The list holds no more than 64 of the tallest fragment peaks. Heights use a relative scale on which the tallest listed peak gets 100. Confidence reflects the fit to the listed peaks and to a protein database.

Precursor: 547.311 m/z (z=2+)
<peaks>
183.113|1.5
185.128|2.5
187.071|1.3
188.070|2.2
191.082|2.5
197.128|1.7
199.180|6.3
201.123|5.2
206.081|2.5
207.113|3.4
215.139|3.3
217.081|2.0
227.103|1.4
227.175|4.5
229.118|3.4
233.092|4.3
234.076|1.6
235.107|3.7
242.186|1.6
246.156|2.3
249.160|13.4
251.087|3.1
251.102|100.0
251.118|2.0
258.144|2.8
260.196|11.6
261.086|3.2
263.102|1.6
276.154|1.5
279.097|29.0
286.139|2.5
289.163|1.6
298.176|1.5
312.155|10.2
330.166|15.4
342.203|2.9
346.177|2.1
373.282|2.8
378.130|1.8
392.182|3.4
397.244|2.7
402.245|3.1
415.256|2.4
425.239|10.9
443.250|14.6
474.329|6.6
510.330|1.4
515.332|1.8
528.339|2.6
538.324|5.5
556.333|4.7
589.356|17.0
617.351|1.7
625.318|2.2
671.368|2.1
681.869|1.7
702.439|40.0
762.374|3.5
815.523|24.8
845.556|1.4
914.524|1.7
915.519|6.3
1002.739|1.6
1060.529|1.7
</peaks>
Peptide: DYIIDTILK
Posterior probability: 0.99
Modified residues: none; Elemental formula: C51H84N10O16; Theoretical neutral mass: 1092.6067 Da; Explained intensity: 72%; Backbone bonds with an ion: 6 of 8; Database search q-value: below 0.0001; Protein: Trigger factor (tig, Q8KB57); Location: 394-402; Taxon: Chlorobaculum tepidum; Precursor neutral mass: 1092.607 Da
Assigned peaks: internal-TI-H2O at 197.128, internal-II-CO at 199.180, internal-ID-CO at 201.123, internal-TI at 215.139, internal-DT at 217.081, internal-II at 227.175, internal-ID at 229.118, y2-H2O at 242.186, a2 at 251.102, y2 at 260.196, b2-H2O at 261.086, b2 at 279.097, internal-IDT-H2O at 312.155, internal-IDT at 330.166, internal-IID at 342.203, y3 at 373.282, b3 at 392.182, internal-IIDT at 443.250, y4 at 474.329, y5 at 589.356, y6 at 702.439, y7 at 815.523

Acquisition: Species of origin: Chlorobaculum tepidum TLS. Sample details: material: whole cell lysate; time: 20 hours post incubation. Digest: trypsin. Fragmented using HCD.